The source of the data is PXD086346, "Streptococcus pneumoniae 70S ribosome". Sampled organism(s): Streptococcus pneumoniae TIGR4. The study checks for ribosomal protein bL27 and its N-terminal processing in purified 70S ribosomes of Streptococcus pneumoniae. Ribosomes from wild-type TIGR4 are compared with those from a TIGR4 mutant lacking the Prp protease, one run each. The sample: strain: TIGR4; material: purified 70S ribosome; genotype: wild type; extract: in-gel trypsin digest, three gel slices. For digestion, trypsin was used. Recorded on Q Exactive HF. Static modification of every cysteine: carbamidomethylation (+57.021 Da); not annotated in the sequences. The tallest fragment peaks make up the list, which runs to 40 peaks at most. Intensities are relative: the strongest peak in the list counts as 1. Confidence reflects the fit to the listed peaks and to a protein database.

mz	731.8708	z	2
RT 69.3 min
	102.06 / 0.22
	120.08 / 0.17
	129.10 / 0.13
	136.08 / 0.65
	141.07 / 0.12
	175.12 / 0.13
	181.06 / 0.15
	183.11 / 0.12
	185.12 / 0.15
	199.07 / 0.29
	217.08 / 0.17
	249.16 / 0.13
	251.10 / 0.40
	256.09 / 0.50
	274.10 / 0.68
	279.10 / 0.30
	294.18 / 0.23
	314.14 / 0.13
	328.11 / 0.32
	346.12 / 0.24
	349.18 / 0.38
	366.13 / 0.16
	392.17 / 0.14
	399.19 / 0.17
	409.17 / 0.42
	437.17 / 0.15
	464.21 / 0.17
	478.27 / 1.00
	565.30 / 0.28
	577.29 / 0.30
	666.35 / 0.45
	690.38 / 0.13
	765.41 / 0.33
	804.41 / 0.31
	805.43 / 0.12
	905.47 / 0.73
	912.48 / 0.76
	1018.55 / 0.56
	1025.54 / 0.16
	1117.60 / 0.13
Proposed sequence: ESEVLTNILDSSR [99%]
Chemical formula: C60H103N17O25; Intensity explained: 33%; Organism: Streptococcus pneumoniae; Neutral mass: 1461.727 Da; Residues the ladder does not order: E1-S2
Fragment matches: y8 (905.47); y9 (1018.55); y3 (349.18); b3-H2O (328.11); y7 (804.41); y5 (577.29); b2-H2O (199.07); b3 (346.12); a1 (102.06); b2 (217.08); y4 (464.21); y6 (690.38); y1 (175.12)
Probably co-isolated: ASDYIFVTSPSFK, charge 2, m/z 731.37; its peaks: b3 (274.10); y2 (294.18); b4 (437.17); y4 (478.27); y5 (565.30); y6 (666.35); y7 (765.41); y8 (912.48)